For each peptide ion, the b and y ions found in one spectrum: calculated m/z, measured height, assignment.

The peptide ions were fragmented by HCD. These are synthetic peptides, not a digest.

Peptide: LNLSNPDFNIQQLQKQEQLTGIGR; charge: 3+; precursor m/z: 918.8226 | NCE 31
m/z 228.134 intensidad 999 <b2>
m/z 1107.087 intensidad 509 <y19++>
m/z 1001.537 intensidad 422 <y9>
m/z 341.218 intensidad 199 <b3>
m/z 503.294 intensidad 195 <y5>
m/z 232.140 intensidad 177 <y2>
m/z 1001.047 intensidad 144 <y17++>
m/z 873.479 intensidad 129 <y8>
m/z 744.436 intensidad 129 <y7>
m/z 402.246 intensidad 123 <y4>
m/z 1257.691 intensidad 102 <y11>
m/z 1129.632 intensidad 97 <y10>
m/z 175.119 intensidad 96 <y1>
m/z 1207.625 intensidad 94 <y21++>
m/z 1164.109 intensidad 93 <y20++>
m/z 616.378 intensidad 89 <y6>
m/z 927.513 intensidad 84 <y16++>
m/z 1370.775 intensidad 76 <y12>
m/z 1498.834 intensidad 71 <y13>
m/z 813.950 intensidad 69 <y14++>
m/z 870.492 intensidad 69 <y15++>
m/z 1058.561 intensidad 67 <y18++>
m/z 428.250 intensidad 53 <b4>
m/z 565.320 intensidad 52 <y10++>
m/z 1626.892 intensidad 46 <y14>
m/z 1264.167 intensidad 41 <y22++>
m/z 542.293 intensidad 31 <b5>
m/z 685.891 intensidad 29 <y12++>

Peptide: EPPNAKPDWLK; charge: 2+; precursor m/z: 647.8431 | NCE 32
m/z 658.356 intensidad 999 <y5>
m/z 1068.584 intensidad 886 <y9>
m/z 583.322 intensidad 856 <y10++>
m/z 147.113 intensidad 540 <y1>
m/z 534.795 intensidad 538 <y9++>
m/z 446.276 intensidad 319 <y3>
m/z 786.451 intensidad 260 <y6>
m/z 260.197 intensidad 253 <y2>
m/z 857.488 intensidad 246 <y7>
m/z 971.531 intensidad 180 <y8>
m/z 227.103 intensidad 153 <b2>
m/z 637.330 intensidad 91 <b6>
m/z 561.303 intensidad 48 <y4>
m/z 324.155 intensidad 47 <b3>
m/z 1035.489 intensidad 36 <b9>
m/z 509.235 intensidad 32 <b5>
m/z 849.410 intensidad 26 <b8>

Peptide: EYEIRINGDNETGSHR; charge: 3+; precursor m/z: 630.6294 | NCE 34
m/z 557.279 intensidad 999 <y5>
m/z 175.119 intensidad 906 <y1>
m/z 456.231 intensidad 851 <y4>
m/z 799.388 intensidad 825 <y14++>
m/z 734.866 intensidad 426 <y13++>
m/z 800.365 intensidad 300 <y7>
m/z 686.322 intensidad 218 <y6>
m/z 1090.516 intensidad 199 <b9>
m/z 880.919 intensidad 156 <y15++>
m/z 279.143 intensidad 134 <y5++>
m/z 918.468 intensidad 121 <b7>
m/z 399.210 intensidad 120 <y3>
m/z 312.178 intensidad 108 <y2>

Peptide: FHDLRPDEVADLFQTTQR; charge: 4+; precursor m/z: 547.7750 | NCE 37
m/z 648.304 intensidad 999 <b11++>
m/z 505.273 intensidad 673 <y4>
m/z 633.331 intensidad 557 <y5>
m/z 285.135 intensidad 443 <b2>
m/z 1295.601 intensidad 364 <b11>
m/z 555.272 intensidad 315 <b9++>
m/z 505.738 intensidad 253 <b8++>
m/z 404.225 intensidad 236 <y3>
m/z 175.119 intensidad 215 <y1>
m/z 590.791 intensidad 142 <b10++>
m/z 669.347 intensidad 100 <b5>
m/z 1010.469 intensidad 87 <b8>
m/z 704.846 intensidad 86 <b12++>
m/z 780.400 intensidad 85 <y6>
m/z 400.162 intensidad 85 <b3>
m/z 441.217 intensidad 79 <b7++>
m/z 303.178 intensidad 74 <y2>
m/z 881.426 intensidad 49 <b7>
m/z 1408.686 intensidad 36 <b12>
m/z 513.246 intensidad 24 <b4>
m/z 1109.537 intensidad 21 <b9>
m/z 1180.575 intensidad 18 <b10>

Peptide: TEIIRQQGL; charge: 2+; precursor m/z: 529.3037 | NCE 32
m/z 827.510 intensidad 999 <y7>
m/z 231.098 intensidad 811 <b2>
m/z 714.426 intensidad 681 <y6>
m/z 601.342 intensidad 353 <y5>
m/z 344.182 intensidad 117 <b3>
m/z 189.123 intensidad 99 <y2>
m/z 869.484 intensidad 90 <b7>
m/z 956.552 intensidad 82 <y8>
m/z 613.367 intensidad 72 <b5>
m/z 926.505 intensidad 65 <b8>
m/z 741.425 intensidad 63 <b6>
m/z 132.102 intensidad 58 <y1>
m/z 414.259 intensidad 18 <y7++>
m/z 445.241 intensidad 13 <y4>
m/z 317.182 intensidad 11 <y3>
m/z 435.246 intensidad 7 <b7++>
m/z 463.756 intensidad 6 <b8++>

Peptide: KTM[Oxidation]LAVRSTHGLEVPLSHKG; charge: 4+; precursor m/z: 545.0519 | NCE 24
m/z 513.949 intensidad 999 <b14+++>
m/z 638.362 intensidad 759 <y6>
m/z 480.926 intensidad 746 <b13+++>
m/z 319.685 intensidad 706 <y6++>
m/z 541.309 intensidad 466 <y5>
m/z 720.885 intensidad 465 <b13++>
m/z 770.419 intensidad 410 <b14++>
m/z 683.702 intensidad 194 <y19+++>
m/z 437.912 intensidad 155 <b12+++>
m/z 204.134 intensidad 145 <y2>
m/z 369.219 intensidad 141 <y7++>
m/z 571.311 intensidad 104 <b10++>
m/z 656.364 intensidad 83 <b12++>
m/z 428.225 intensidad 69 <y4>
m/z 737.430 intensidad 66 <y7>
m/z 599.822 intensidad 59 <b11++>
m/z 518.793 intensidad 57 <y10++>
m/z 866.473 intensidad 51 <y8>
m/z 400.217 intensidad 48 <b11+++>
m/z 381.210 intensidad 27 <b10+++>

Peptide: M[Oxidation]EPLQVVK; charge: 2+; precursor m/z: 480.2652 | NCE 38
m/z 683.445 intensidad 999 <y6>
m/z 147.113 intensidad 935 <y1>
m/z 246.181 intensidad 559 <y2>
m/z 342.226 intensidad 471 <y6++>
m/z 345.250 intensidad 426 <y3>
m/z 473.308 intensidad 388 <y4>
m/z 586.392 intensidad 370 <y5>
m/z 277.085 intensidad 328 <b2>
m/z 487.222 intensidad 67 <b4>
m/z 615.281 intensidad 62 <b5>
m/z 374.138 intensidad 53 <b3>
m/z 812.488 intensidad 34 <y7>
m/z 714.349 intensidad 23 <b6>

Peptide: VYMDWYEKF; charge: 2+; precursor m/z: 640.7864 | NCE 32
m/z 166.086 intensidad 999 <y1>
m/z 1018.434 intensidad 964 <y7>
m/z 263.139 intensidad 840 <b2>
m/z 294.181 intensidad 692 <y2>
m/z 887.393 intensidad 463 <y6>
m/z 1181.497 intensidad 460 <y8>
m/z 772.366 intensidad 402 <y5>
m/z 586.287 intensidad 344 <y4>
m/z 423.224 intensidad 318 <y3>

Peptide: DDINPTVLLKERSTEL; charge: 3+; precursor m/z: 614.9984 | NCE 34
m/z 693.404 intensidad 999 <y12++>
m/z 132.102 intensidad 558 <y1>
m/z 862.463 intensidad 454 <y7>
m/z 1088.631 intensidad 423 <y9>
m/z 231.061 intensidad 415 <b2>
m/z 750.425 intensidad 377 <y13++>
m/z 975.547 intensidad 330 <y8>
m/z 734.368 intensidad 240 <y6>
m/z 644.877 intensidad 197 <y11++>
m/z 344.145 intensidad 153 <b3>
m/z 605.325 intensidad 123 <y5>
m/z 1187.699 intensidad 120 <y10>
m/z 594.353 intensidad 106 <y10++>
m/z 1288.747 intensidad 77 <y11>
m/z 806.967 intensidad 53 <y14++>
m/z 544.819 intensidad 47 <y9++>

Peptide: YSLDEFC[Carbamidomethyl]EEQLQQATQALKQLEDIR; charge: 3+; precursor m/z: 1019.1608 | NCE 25
m/z 288.203 intensidad 999 <y2>
m/z 251.103 intensidad 489 <b2>
m/z 479.214 intensidad 399 <b4>
m/z 608.256 intensidad 250 <b5>
m/z 821.450 intensidad 152 <y14++>
m/z 757.420 intensidad 150 <y13++>
m/z 1071.063 intensidad 149 <y18++>
m/z 1006.542 intensidad 147 <y17++>
m/z 755.325 intensidad 136 <b6>
m/z 877.992 intensidad 122 <y15++>
m/z 942.021 intensidad 111 <y16++>
m/z 693.391 intensidad 108 <y12++>
m/z 175.119 intensidad 106 <y1>
m/z 773.415 intensidad 88 <y6>
m/z 403.230 intensidad 87 <y3>
m/z 657.872 intensidad 75 <y11++>
m/z 901.510 intensidad 72 <y7>
m/z 543.319 intensidad 71 <y9++>
m/z 645.357 intensidad 62 <y5>
m/z 364.187 intensidad 51 <b3>
m/z 532.273 intensidad 50 <y4>
m/z 451.259 intensidad 43 <y7++>
m/z 607.349 intensidad 36 <y10++>
m/z 915.355 intensidad 35 <b7>
m/z 1044.398 intensidad 31 <b8>
m/z 1085.631 intensidad 30 <y9>
m/z 507.801 intensidad 27 <y8++>
m/z 1173.440 intensidad 24 <b9>
m/z 1301.499 intensidad 22 <b10>
m/z 1314.738 intensidad 21 <y11>
m/z 1213.690 intensidad 21 <y10>
m/z 1414.583 intensidad 14 <b11>
m/z 1513.833 intensidad 14 <y13>